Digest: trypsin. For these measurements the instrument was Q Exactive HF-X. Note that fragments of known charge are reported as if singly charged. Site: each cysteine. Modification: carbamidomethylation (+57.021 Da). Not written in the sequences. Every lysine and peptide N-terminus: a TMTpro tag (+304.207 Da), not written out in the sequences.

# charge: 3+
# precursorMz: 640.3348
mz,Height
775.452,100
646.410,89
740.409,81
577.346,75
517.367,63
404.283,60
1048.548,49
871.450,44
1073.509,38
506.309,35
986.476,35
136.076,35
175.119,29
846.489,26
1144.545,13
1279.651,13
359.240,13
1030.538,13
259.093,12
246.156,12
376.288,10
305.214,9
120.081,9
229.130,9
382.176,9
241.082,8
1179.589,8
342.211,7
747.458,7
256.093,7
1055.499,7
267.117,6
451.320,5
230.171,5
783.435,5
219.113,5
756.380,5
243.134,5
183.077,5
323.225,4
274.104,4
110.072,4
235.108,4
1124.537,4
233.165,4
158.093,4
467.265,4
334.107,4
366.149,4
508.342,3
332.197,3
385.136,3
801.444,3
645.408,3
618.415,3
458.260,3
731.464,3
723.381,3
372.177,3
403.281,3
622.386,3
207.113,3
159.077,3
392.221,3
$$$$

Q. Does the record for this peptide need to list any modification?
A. None to report.

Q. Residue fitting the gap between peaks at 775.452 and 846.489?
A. The two peaks differ by 71.037; this matches alanine (A), residue mass 71.037.

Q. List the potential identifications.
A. VIEEASDMYAFIAR
Probability correct: 0.99
Alternative assignments: none found

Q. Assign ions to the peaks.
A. 775.452 -> b4, 646.410 -> b3, 740.409 -> y6, 577.346 -> y5, 517.367 -> b2, 404.283 -> b1, 1048.548 -> b7, 871.450 -> y7, 1073.509 -> y9, 506.309 -> y4, 986.476 -> y8, 136.076 -> Imm-Y, 175.119 -> y1, 846.489 -> b5, 1144.545 -> y10, 359.240 -> y3, 1030.538 -> b7-H2O, 259.093 -> int(EE), 246.156 -> y2, 376.288 -> a1, 305.214 -> tag ion, 120.081 -> Imm-F, 229.130 -> y2-NH3, 382.176 -> int(YAF), 241.082 -> int(EE-H2O), 1179.589 -> b8, 342.211 -> y3-NH3, 747.458 -> a4, 256.093 -> int(ASD-H2O), 1055.499 -> y9-H2O, 219.113 -> int(AF), 243.134 -> int(IE), 274.104 -> int(ASD), 235.108 -> int(YA), 158.093 -> y1-NH3, 334.107 -> int(SDM), 366.149 -> int(MYA), 332.197 -> int(AFI), 618.415 -> a3, 723.381 -> y6-NH3, 372.177 -> int(IEE), 207.113 -> int(YA-CO), 159.077 -> int(AS)

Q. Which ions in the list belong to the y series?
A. y1, y2, y3, y4, y5, y6, y7, y8, y9 and y10.

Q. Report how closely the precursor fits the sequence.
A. We calculate m/z 640.3350, so the error is -0.3 ppm.